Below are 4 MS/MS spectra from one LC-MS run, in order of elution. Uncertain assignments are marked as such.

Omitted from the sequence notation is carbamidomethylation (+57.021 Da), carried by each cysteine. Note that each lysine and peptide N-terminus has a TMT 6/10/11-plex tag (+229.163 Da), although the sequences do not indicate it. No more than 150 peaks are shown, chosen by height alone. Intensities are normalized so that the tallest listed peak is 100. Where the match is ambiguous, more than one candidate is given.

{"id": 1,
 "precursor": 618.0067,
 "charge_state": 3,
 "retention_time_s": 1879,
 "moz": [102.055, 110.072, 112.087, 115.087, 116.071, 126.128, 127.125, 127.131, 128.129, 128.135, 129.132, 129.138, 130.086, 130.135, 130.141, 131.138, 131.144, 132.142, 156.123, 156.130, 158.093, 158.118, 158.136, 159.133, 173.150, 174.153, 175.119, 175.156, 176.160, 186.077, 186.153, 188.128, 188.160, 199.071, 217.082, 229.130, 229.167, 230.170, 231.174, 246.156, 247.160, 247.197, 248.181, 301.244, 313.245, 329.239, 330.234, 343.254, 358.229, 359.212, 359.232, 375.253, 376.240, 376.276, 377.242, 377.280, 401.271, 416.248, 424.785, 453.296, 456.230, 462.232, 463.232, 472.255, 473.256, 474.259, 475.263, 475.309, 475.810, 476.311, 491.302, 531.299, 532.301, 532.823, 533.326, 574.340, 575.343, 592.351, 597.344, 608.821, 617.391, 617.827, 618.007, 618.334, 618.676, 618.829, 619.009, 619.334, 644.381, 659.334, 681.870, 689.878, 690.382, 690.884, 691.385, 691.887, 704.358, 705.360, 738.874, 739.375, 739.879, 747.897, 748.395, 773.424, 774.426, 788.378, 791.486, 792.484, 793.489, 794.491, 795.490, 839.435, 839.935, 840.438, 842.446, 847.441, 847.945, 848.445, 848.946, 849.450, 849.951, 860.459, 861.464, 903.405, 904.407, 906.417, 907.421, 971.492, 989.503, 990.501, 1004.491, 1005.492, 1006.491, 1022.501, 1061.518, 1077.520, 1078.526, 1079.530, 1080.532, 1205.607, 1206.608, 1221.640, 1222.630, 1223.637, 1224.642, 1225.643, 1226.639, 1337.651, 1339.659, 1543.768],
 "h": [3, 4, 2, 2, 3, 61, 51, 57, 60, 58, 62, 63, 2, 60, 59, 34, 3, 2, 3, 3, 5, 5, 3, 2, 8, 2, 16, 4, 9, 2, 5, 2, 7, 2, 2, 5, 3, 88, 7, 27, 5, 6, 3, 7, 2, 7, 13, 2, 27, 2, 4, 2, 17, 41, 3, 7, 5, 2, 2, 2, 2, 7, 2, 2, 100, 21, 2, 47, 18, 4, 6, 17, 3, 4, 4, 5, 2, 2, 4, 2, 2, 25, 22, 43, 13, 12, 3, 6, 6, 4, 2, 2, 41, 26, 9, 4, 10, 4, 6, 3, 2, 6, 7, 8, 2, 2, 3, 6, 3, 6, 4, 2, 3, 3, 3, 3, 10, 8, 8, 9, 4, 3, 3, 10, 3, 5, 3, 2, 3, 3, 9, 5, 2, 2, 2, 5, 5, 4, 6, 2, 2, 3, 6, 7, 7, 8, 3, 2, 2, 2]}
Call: QN(deam)WEDTKDK - 0.99
Precursor error: -0.0 ppm; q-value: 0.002; Stretches of unproven order: none
Peak annotations: 376.276 (y(1)); 491.302 (y(2)); 246.156 (y(2)(2+)); 424.785 (y(3)(2+)); 475.309 (y(4)(2+)); 532.823 (y(5)(2+)); 597.344 (y(6)(2+)); 690.382 (y(7)(2+)); 747.897 (y(8)(2+)); 358.229 (b(1)); 473.256 (b(2)); 659.334 (b(3)); 788.378 (b(4)); 903.405 (b(5)); 738.874 (b(8)(2+)); 681.870 (y(7)-NH3(2+)); 456.230 (b(2)-NH3); 330.234 (a(1)); 618.007 (p(3+)); 199.071 (int. DT-H2O); 217.082 (int. DT); 574.340 (int. DTK); 102.055 (E immonium); 230.170 (whole tag); 126.128 (tag reporter); 127.125 (tag reporter); 127.131 (tag reporter); 128.129 (tag reporter); 128.135 (tag reporter); 129.132 (tag reporter); 129.138 (tag reporter); 130.135 (tag reporter); 130.141 (tag reporter); 131.138 (tag reporter); 131.144 (tag reporter); 132.142 (tag reporter isotope); 231.174 (whole tag isotope); 359.232 (b(1) isotope); 377.280 (y(1) isotope); 474.259 (b(2) isotope); 475.263 (b(2) 2nd isotope); 475.810 (y(4)(2+) isotope); 476.311 (y(4)(2+) 2nd isotope); 533.326 (y(5)(2+) isotope); 575.343 (int. DTK isotope); 690.884 (y(7)(2+) isotope); 691.385 (y(7)(2+) 2nd isotope); 691.887 (y(7)(2+) 3rd isotope); 739.375 (b(8)(2+) isotope); 739.879 (b(8)(2+) 2nd isotope); 748.395 (y(8)(2+) isotope); 904.407 (b(5) isotope)

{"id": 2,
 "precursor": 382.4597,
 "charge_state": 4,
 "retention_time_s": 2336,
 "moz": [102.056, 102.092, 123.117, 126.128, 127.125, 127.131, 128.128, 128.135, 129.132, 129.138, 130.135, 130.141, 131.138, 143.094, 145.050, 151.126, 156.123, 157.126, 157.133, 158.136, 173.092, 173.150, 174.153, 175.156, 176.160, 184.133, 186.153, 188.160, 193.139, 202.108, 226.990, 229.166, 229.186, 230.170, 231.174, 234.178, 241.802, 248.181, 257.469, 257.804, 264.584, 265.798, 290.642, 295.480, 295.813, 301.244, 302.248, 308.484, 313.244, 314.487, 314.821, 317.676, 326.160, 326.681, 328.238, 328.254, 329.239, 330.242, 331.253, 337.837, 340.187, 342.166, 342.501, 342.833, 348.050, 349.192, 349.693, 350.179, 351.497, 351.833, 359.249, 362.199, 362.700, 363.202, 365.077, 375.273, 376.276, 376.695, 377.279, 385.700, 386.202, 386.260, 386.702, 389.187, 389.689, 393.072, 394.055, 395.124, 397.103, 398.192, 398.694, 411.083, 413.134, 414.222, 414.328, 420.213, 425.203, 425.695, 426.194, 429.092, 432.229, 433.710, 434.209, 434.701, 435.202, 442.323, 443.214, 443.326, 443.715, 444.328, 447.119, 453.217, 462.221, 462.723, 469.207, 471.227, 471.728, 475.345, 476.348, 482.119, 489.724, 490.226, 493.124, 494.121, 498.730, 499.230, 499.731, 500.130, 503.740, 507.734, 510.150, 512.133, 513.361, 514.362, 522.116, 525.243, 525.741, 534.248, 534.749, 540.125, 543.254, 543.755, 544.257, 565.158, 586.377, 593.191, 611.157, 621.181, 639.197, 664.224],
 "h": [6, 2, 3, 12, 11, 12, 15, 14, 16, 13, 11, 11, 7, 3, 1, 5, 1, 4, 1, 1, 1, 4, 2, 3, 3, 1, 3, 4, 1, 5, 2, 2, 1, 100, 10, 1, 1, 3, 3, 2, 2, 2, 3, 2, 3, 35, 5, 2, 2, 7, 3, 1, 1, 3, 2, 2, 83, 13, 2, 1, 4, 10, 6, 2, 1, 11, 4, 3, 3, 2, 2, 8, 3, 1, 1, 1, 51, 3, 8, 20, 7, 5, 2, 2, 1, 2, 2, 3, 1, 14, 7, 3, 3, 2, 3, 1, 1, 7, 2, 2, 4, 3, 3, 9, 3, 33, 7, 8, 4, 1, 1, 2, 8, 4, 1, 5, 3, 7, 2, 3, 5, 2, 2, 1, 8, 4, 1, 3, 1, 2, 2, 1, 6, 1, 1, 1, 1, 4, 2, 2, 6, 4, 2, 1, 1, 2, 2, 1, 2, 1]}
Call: unidentified

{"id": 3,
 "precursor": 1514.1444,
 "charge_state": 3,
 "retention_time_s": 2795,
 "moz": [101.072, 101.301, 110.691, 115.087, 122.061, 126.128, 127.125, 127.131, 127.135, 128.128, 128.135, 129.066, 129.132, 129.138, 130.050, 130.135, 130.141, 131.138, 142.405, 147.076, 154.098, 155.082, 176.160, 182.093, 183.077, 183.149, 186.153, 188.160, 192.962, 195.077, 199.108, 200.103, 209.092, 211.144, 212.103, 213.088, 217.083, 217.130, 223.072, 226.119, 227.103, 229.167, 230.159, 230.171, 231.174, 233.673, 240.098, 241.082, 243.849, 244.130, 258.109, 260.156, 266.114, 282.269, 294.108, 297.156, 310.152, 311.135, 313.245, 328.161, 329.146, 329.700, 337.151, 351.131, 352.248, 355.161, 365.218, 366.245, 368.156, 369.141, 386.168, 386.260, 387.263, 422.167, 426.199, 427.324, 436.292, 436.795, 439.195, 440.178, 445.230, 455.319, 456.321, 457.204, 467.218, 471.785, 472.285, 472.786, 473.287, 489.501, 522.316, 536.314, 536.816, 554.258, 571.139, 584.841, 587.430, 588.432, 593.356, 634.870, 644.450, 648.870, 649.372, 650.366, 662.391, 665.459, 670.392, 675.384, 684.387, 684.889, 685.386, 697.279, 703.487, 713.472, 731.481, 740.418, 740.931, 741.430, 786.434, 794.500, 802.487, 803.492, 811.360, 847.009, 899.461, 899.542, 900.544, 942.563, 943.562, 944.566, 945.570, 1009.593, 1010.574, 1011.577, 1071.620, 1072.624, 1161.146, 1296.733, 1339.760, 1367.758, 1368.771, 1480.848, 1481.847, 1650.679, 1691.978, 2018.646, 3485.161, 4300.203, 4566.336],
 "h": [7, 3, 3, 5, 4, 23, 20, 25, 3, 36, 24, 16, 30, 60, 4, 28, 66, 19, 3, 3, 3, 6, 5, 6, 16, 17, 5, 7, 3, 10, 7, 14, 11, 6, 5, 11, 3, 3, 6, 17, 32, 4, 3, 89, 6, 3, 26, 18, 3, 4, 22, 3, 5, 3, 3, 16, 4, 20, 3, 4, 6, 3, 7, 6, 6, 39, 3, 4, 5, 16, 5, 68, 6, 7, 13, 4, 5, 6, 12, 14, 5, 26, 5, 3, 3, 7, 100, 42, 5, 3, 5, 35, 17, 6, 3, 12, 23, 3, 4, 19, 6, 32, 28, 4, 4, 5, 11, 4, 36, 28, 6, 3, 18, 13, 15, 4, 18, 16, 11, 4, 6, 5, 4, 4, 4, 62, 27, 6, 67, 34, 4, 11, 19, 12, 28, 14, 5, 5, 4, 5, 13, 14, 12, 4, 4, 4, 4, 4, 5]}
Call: KGSPDQPQALPLPEQAQEQAQEQAQEQVQPKPLES picked at isotope +1 - 0.85 / other - 0.15
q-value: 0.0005; Stretches of unproven order: P4-D5, P11-Q29, P32-S35
Peak annotations: 445.230 (y(4)); 802.487 (y(5)); 899.542 (y(6)); 587.430 (b(1)); 644.450 (b(2)); 731.481 (b(3)); 366.245 (b(3)(2+)); 943.562 (b(5)); 472.285 (b(5)(2+)); 1071.620 (b(6)); 536.314 (b(6)(2+)); 584.841 (b(7)(2+)); 1296.733 (b(8)); 648.870 (b(8)(2+)); 1367.758 (b(9)); 684.387 (b(9)(2+)); 1480.848 (b(10)); 740.931 (b(10)(2+)); 217.083 (y(2)-H2O); 1009.593 (y(7)-H2O); 1010.574 (y(7)-NH3); 713.472 (b(3)-H2O); 675.384 (b(9)-H2O(2+)); 703.487 (a(3)); 297.156 (int. PQA); 311.135 (int. EQA-H2O); 328.161 (int. QAQ); 329.146 (int. EQA); 337.151 (int. PEQ-H2O); 355.161 (int. PEQ); 368.156 (int. QEQ-H2O); 386.168 (int. QEQ); 426.199 (int. PEQA); 457.204 (int. EQAQ); 554.258 (int. PEQAQ); 665.459 (int. PKPL); 794.500 (int. PKPLE); 101.072 (Q immonium); 230.171 (whole tag); 126.128 (tag reporter); 127.125 (tag reporter); 127.131 (tag reporter); 127.135 (tag reporter); 128.128 (tag reporter); 128.135 (tag reporter); 129.132 (tag reporter); 129.138 (tag reporter); 130.135 (tag reporter); 130.141 (tag reporter); 131.138 (tag reporter); 231.174 (whole tag isotope); 472.786 (b(5)(2+) isotope); 473.287 (b(5)(2+) 2nd isotope); 536.816 (b(6)(2+) isotope); 588.432 (b(1) isotope); 649.372 (b(8)(2+) isotope); 684.889 (b(9)(2+) isotope); 685.386 (b(9)(2+) 2nd isotope); 741.430 (b(10)(2+) isotope); 803.492 (y(5) isotope); 900.544 (y(6) isotope); 944.566 (b(5) isotope); 945.570 (b(5) 2nd isotope); 1011.577 (y(7)-NH3 isotope); 1072.624 (b(6) isotope); 1368.771 (b(9) isotope); 1481.847 (b(10) isotope)

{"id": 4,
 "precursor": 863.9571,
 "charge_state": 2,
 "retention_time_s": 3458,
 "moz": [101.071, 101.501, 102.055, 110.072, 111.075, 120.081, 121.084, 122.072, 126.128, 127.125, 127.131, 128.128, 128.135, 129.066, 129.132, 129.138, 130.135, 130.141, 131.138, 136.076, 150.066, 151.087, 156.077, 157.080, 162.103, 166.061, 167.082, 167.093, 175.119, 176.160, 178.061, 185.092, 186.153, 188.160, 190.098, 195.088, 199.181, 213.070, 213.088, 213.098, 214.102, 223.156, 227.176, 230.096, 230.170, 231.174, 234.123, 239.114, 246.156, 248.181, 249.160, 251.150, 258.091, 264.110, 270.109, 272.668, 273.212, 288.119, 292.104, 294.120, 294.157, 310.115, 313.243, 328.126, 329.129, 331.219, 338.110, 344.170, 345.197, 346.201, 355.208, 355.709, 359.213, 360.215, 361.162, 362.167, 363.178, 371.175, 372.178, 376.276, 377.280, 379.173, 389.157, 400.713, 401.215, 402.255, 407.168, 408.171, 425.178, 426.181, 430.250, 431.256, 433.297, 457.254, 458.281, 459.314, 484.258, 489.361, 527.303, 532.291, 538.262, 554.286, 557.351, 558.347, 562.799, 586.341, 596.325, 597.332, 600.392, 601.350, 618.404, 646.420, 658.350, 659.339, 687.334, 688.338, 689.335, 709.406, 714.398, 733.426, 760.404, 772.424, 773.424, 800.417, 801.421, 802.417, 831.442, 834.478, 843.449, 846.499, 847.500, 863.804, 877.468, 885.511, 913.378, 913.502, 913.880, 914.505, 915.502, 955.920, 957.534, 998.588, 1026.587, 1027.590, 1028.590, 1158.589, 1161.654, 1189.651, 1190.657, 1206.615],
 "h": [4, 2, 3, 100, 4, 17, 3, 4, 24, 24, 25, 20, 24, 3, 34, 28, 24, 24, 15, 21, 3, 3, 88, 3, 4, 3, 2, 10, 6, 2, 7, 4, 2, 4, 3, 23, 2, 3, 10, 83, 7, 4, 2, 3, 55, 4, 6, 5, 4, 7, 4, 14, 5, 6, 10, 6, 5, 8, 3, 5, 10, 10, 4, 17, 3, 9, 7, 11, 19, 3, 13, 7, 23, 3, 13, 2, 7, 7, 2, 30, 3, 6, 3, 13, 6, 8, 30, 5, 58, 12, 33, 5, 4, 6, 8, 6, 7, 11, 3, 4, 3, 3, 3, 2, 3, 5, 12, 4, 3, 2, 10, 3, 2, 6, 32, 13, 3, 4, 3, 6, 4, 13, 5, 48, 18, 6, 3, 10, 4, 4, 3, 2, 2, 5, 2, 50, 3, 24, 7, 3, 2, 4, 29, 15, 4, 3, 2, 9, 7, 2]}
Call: EAPCILIYIPDGH - 0.99
Precursor error: +1.9 ppm; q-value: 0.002; Termini: one end was not made by the enzyme; Stretches of unproven order: none
Peak annotations: 156.077 (y(1)); 213.098 (y(2)); 328.126 (y(3)); 425.178 (y(4)); 538.262 (y(5)); 359.213 (b(1)); 430.250 (b(2)); 527.303 (b(3)); 687.334 (b(4)); 800.417 (b(5)); 913.502 (b(6)); 1026.587 (b(7)); 1189.651 (b(8)); 195.088 (y(2)-H2O); 310.115 (y(3)-H2O); 407.168 (y(4)-H2O); 331.219 (a(1)); 402.255 (a(2)); 659.339 (a(4)); 772.424 (a(5)); 885.511 (a(6)); 998.588 (a(7)); 1161.654 (a(8)); 185.092 (int. PD-CO); 199.181 (int. IL-CO); 213.088 (int. PD); 227.176 (int. IL); 230.096 (int. PC-CO); 258.091 (int. PC); 270.109 (int. PDG); 329.129 (int. APC); 371.175 (int. PCI); 484.258 (int. PCIL); 760.404 (int. PCILIY); 102.055 (E immonium); 110.072 (H immonium); 136.076 (Y immonium); 230.170 (whole tag); 126.128 (tag reporter); 127.125 (tag reporter); 127.131 (tag reporter); 128.128 (tag reporter); 128.135 (tag reporter); 129.132 (tag reporter); 129.138 (tag reporter); 130.135 (tag reporter); 130.141 (tag reporter); 131.138 (tag reporter); 111.075 (H immonium isotope); 157.080 (y(1) isotope); 214.102 (y(2) isotope); 231.174 (whole tag isotope); 360.215 (b(1) isotope); 372.178 (int. PCI isotope); 408.171 (y(4)-H2O isotope); 426.181 (y(4) isotope); 431.256 (b(2) isotope); 688.338 (b(4) isotope); 689.335 (b(4) 2nd isotope); 773.424 (a(5) isotope); 801.421 (b(5) isotope); 802.417 (b(5) 2nd isotope); 914.505 (b(6) isotope); 915.502 (b(6) 2nd isotope); 1027.590 (b(7) isotope); 1028.590 (b(7) 2nd isotope); 1190.657 (b(8) isotope)

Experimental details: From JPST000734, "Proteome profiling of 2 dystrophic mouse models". Biological source: Mus musculus. Proteome profiling of tibialis anterior muscle from wild-type C57BL/6 mice and two dystrophin-deficient Duchenne muscular dystrophy models (mdx and mdx52) at three ages, with three mice per group. Each age was analysed as one TMT10 set containing all three genotypes, then fractionated by peptide isoelectric focusing. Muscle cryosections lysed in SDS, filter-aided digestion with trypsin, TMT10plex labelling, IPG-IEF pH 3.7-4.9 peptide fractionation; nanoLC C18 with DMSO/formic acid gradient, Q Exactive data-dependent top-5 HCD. Sample details: strain: C57BL/6 background; material: tibialis anterior muscle; health: mixed: healthy and Duchenne muscular dystrophy models; multiplexed genotypes: wild type, mdx, mdx52 (3 mice each); fraction: IEF fraction 27. Proteolytic enzyme: trypsin. Note that the data were acquired on Q Exactive with HCD fragmentation.